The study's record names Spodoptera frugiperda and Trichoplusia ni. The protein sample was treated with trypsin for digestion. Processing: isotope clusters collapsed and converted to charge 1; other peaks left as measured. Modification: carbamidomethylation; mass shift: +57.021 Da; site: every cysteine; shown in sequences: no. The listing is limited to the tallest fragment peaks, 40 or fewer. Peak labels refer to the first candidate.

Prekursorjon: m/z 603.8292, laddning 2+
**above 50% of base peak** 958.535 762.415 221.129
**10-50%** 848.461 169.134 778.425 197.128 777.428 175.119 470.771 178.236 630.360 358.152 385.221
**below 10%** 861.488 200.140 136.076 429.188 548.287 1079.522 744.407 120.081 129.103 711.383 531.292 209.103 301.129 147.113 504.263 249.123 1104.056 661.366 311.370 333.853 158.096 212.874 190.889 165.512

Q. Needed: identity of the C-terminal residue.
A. Lysine, written K.

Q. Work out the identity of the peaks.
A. 147.113 y1 +K | 385.221 y3 +HT | 548.287 y4 +Y | 661.366 y5 +I | 762.415 y6 +T | 861.488 y7 +V | 958.535 y8 +P | 249.123 b2 +TF | 129.103 y1-H2O | 744.407 y6-H2O | 470.771 y8-H2O++ | 221.129 a2 | 169.134 PV-CO internal | 197.128 PV internal | 301.129 YH internal | 711.383 PVTIYH internal | 120.081 immonium F | 136.076 immonium Y

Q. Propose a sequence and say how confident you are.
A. {"TFPVTIYHTK": 0.99}

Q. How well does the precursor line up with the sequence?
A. The error is -0.5 ppm, given a calculated m/z of 603.8295.